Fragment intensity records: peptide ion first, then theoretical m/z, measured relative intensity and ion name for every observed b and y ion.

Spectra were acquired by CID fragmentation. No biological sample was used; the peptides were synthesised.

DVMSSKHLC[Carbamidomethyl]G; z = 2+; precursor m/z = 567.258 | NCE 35
* 215.103 -> 12 b2
* 236.070 -> 15 y2
* 346.143 -> 6 b3
* 349.154 -> 11 y3
* 351.174 -> 2 y6 2+
* 393.184 -> 4 b7 2+
* 394.690 -> 9 y7 2+
* 433.175 -> 6 b4
* 449.726 -> 10 b8 2+
* 460.210 -> 68 y8 2+
* 486.213 -> 24 y4
* 509.744 -> 32 y9 2+
* 520.207 -> 22 b5
* 529.742 -> 100 b9 2+
* 614.308 -> 9 y5
* 648.302 -> 4 b6
* 701.340 -> 21 y6
* 785.361 -> 13 b7
* 788.372 -> 47 y7
* 898.445 -> 28 b8
* 919.412 -> 26 y8
* 1018.481 -> 1 y9
* 1058.476 -> 1 b9

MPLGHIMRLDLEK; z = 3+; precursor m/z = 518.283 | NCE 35
* 147.113 -> 1 y1
* 195.123 -> 1 y3 2+
* 229.101 -> 1 b2
* 268.636 -> 1 b5 2+
* 276.155 -> 1 y2
* 309.179 -> 1 y5 2+
* 325.178 -> 1 b6 2+
* 342.185 -> 4 b3
* 387.229 -> 1 y6 2+
* 389.239 -> 4 y3
* 399.206 -> 1 b4
* 452.750 -> 2 y7 2+
* 468.749 -> 2 b8 2+
* 504.266 -> 2 y4
* 509.292 -> 9 y8 2+
* 525.291 -> 1 b9 2+
* 536.265 -> 1 b5
* 577.821 -> 4 y9 2+
* 582.804 -> 6 b10 2+
* 606.332 -> 10 y10 2+
* 617.350 -> 1 y5
* 639.346 -> 2 b11 2+
* 649.349 -> 1 b6
* 662.874 -> 29 y11 2+
* 703.868 -> 10 b12 2+
* 711.400 -> 100 y12 2+
* 773.452 -> 1 y6
* 780.390 -> 1 b7
* 904.492 -> 1 y7
* 936.491 -> 1 b8
* 1017.576 -> 1 y8
* 1049.575 -> 1 b9
* 1277.686 -> 1 b11

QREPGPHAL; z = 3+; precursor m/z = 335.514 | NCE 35
* 132.102 -> 3 y1
* 143.087 -> 1 b2 2+
* 203.139 -> 5 y2
* 207.608 -> 4 b3 2+
* 219.129 -> 5 y4 2+
* 247.640 -> 26 y5 2+
* 256.135 -> 2 b4 2+
* 284.646 -> 16 b5 2+
* 296.166 -> 12 y6 2+
* 333.172 -> 1 b6 2+
* 340.198 -> 1 y3
* 360.687 -> 1 y7 2+
* 401.701 -> 9 b7 2+
* 414.210 -> 7 b3
* 437.220 -> 64 b8 2+
* 437.251 -> 64 y4
* 494.272 -> 100 y5
* 511.262 -> 1 b4
* 568.284 -> 1 b5
* 591.325 -> 4 y6
* 665.337 -> 1 b6
* 720.367 -> 1 y7

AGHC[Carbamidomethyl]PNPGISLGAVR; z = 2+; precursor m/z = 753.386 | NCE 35
* 266.125 -> 7 b3
* 274.187 -> 1 y2
* 345.224 -> 1 y3
* 358.227 -> 1 y7 2+
* 396.166 -> 1 b8 2+
* 402.246 -> 2 y4
* 426.155 -> 23 b4
* 435.264 -> 1 y9 2+
* 492.285 -> 1 y10 2+
* 496.224 -> 1 b10 2+
* 515.330 -> 2 y5
* 523.208 -> 1 b5
* 552.766 -> 1 b11 2+
* 581.277 -> 1 b12 2+
* 602.362 -> 11 y6
* 616.796 -> 1 b13 2+
* 620.827 -> 15 y12 2+
* 637.251 -> 10 b6
* 666.330 -> 1 b14 2+
* 689.356 -> 50 y13 2+
* 715.446 -> 2 y7
* 717.867 -> 3 y14 2+
* 734.304 -> 1 b7
* 772.468 -> 2 y8
* 791.325 -> 1 b8
* 869.520 -> 23 y9
* 904.409 -> 8 b9
* 983.563 -> 4 y10
* 991.441 -> 1 b10
* 1080.616 -> 100 y11
* 1104.526 -> 3 b11
* 1161.547 -> 1 b12
* 1232.584 -> 1 b13
* 1240.647 -> 20 y12
* 1331.652 -> 3 b14
* 1377.706 -> 1 y13

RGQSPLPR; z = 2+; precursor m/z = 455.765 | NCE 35
* 175.119 -> 18 y1
* 214.130 -> 3 b2
* 215.114 -> 1 b4 2+
* 263.640 -> 1 b5 2+
* 272.172 -> 15 y2
* 285.174 -> 1 y5 2+
* 320.182 -> 1 b6 2+
* 342.188 -> 5 b3
* 349.203 -> 1 y6 2+
* 368.709 -> 2 b7 2+
* 377.714 -> 1 y7 2+
* 385.256 -> 2 y3
* 429.220 -> 12 b4
* 482.309 -> 17 y4
* 526.273 -> 2 b5
* 569.341 -> 13 y5
* 639.357 -> 100 b6
* 697.399 -> 8 y6
* 736.410 -> 18 b7
* 754.421 -> 42 y7

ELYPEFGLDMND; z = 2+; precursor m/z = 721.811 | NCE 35
* 243.134 -> 4 b2
* 248.088 -> 6 y2
* 379.128 -> 3 y3
* 406.197 -> 27 b3
* 494.155 -> 25 y4
* 503.250 -> 2 b4
* 607.239 -> 18 y5
* 632.293 -> 33 b5
* 664.261 -> 32 y6
* 779.361 -> 35 b6
* 811.329 -> 38 y7
* 836.383 -> 5 b7
* 940.372 -> 2 y8
* 949.467 -> 52 b8
* 1037.424 -> 100 y9
* 1064.494 -> 11 b9
* 1195.534 -> 12 b10
* 1200.488 -> 1 y10
* 1309.577 -> 1 b11

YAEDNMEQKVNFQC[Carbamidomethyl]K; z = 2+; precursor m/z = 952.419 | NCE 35
* 307.143 -> 15 y2
* 364.150 -> 3 b3
* 435.202 -> 10 y3
* 462.242 -> 1 y7 2+
* 479.177 -> 9 b4
* 526.271 -> 2 y8 2+
* 582.270 -> 31 y4
* 590.793 -> 3 y9 2+
* 593.220 -> 3 b5
* 604.766 -> 1 b10 2+
* 656.313 -> 2 y10 2+
* 696.313 -> 100 y5
* 713.334 -> 69 y11 2+
* 724.261 -> 9 b6
* 735.322 -> 2 b12 2+
* 770.848 -> 45 y12 2+
* 795.382 -> 64 y6
* 799.351 -> 3 b13 2+
* 835.369 -> 50 y13 2+
* 853.303 -> 13 b7
* 870.888 -> 24 y14 2+
* 879.367 -> 5 b14 2+
* 923.477 -> 51 y7
* 981.362 -> 13 b8
* 1051.535 -> 46 y8
* 1109.457 -> 20 b9
* 1180.578 -> 52 y9
* 1208.525 -> 64 b10
* 1311.618 -> 22 y10
* 1322.568 -> 31 b11
* 1425.661 -> 22 y11
* 1469.637 -> 25 b12
* 1540.688 -> 8 y12
* 1597.695 -> 22 b13
* 1669.731 -> 2 y13
* 1740.768 -> 1 y14
* 1757.726 -> 2 b14

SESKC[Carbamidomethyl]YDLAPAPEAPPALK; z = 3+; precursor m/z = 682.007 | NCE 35
* 217.082 -> 1 b2
* 260.197 -> 1 y2
* 263.173 -> 1 y5 2+
* 304.114 -> 1 b3
* 331.234 -> 1 y3
* 378.155 -> 1 b6 2+
* 411.740 -> 63 y8 2+
* 428.287 -> 1 y4
* 432.209 -> 1 b4
* 435.669 -> 1 b7 2+
* 447.258 -> 1 y9 2+
* 492.211 -> 4 b8 2+
* 495.785 -> 100 y10 2+
* 525.340 -> 8 y5
* 527.729 -> 22 b9 2+
* 531.303 -> 9 y11 2+
* 576.255 -> 7 b10 2+
* 592.240 -> 1 b5
* 596.377 -> 4 y6
* 611.774 -> 38 b11 2+
* 645.359 -> 1 y13 2+
* 660.300 -> 1 b12 2+
* 724.822 -> 1 b13 2+
* 725.419 -> 3 y7
* 755.303 -> 1 b6
* 760.340 -> 7 b14 2+
* 808.867 -> 1 b15 2+
* 822.472 -> 42 y8
* 857.393 -> 1 b16 2+
* 870.330 -> 1 b7
* 892.912 -> 1 b17 2+
* 893.509 -> 4 y9
* 914.469 -> 1 y17 2+
* 949.454 -> 2 b18 2+
* 983.414 -> 4 b8
* 990.562 -> 26 y10
* 1054.451 -> 46 b9
* 1061.599 -> 1 y11
* 1151.504 -> 1 b10
* 1174.683 -> 1 y12
* 1222.541 -> 7 b11
* 1319.594 -> 1 b12
* 1448.636 -> 1 b13

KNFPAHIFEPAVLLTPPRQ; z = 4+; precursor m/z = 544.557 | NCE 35
* 232.459 -> 1 b6 3+
* 243.145 -> 1 b2
* 244.137 -> 1 b4 2+
* 249.145 -> 9 y4 2+
* 270.154 -> 1 b7 3+
* 279.655 -> 1 b5 2+
* 299.669 -> 7 y5 2+
* 303.178 -> 1 y2
* 348.185 -> 10 b6 2+
* 356.211 -> 2 y6 2+
* 362.191 -> 1 b9 3+
* 390.214 -> 2 b3
* 400.230 -> 6 y3
* 404.727 -> 8 b7 2+
* 412.753 -> 4 y7 2+
* 418.221 -> 1 b11 3+
* 451.243 -> 4 b12 3+
* 462.287 -> 1 y8 2+
* 478.261 -> 1 b8 2+
* 487.266 -> 1 b4
* 488.938 -> 40 b13 3+
* 497.283 -> 73 y4
* 526.633 -> 68 b14 3+
* 546.332 -> 1 y10 2+
* 558.303 -> 2 b5
* 560.315 -> 84 b15 3+
* 563.654 -> 1 y15 3+
* 591.309 -> 1 b10 2+
* 596.005 -> 1 y16 3+
* 598.331 -> 42 y5
* 626.827 -> 15 b11 2+
* 676.362 -> 81 b12 2+
* 683.042 -> 2 y18 3+
* 684.388 -> 1 y12 2+
* 695.362 -> 6 b6
* 711.415 -> 7 y6
* 732.904 -> 100 b13 2+
* 789.446 -> 30 b14 2+
* 808.446 -> 1 b7
* 809.459 -> 1 y14 2+
* 824.499 -> 1 y7
* 839.969 -> 9 b15 2+
* 844.978 -> 1 y15 2+
* 888.496 -> 1 b16 2+
* 893.504 -> 1 y16 2+
* 923.567 -> 1 y8
* 937.022 -> 1 b17 2+
* 955.515 -> 1 b8
* 967.038 -> 1 y17 2+
* 1084.557 -> 1 b9
* 1091.657 -> 1 y10
* 1367.768 -> 1 y12

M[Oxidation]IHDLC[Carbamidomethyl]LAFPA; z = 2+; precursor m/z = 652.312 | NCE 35
* 187.108 -> 16 y2
* 334.176 -> 14 y3
* 485.728 -> 5 b8 2+
* 518.297 -> 1 y5
* 559.262 -> 12 b9 2+
* 607.788 -> 17 b10 2+
* 678.328 -> 1 y6
* 899.411 -> 2 b7
* 970.448 -> 28 b8
* 1117.517 -> 100 b9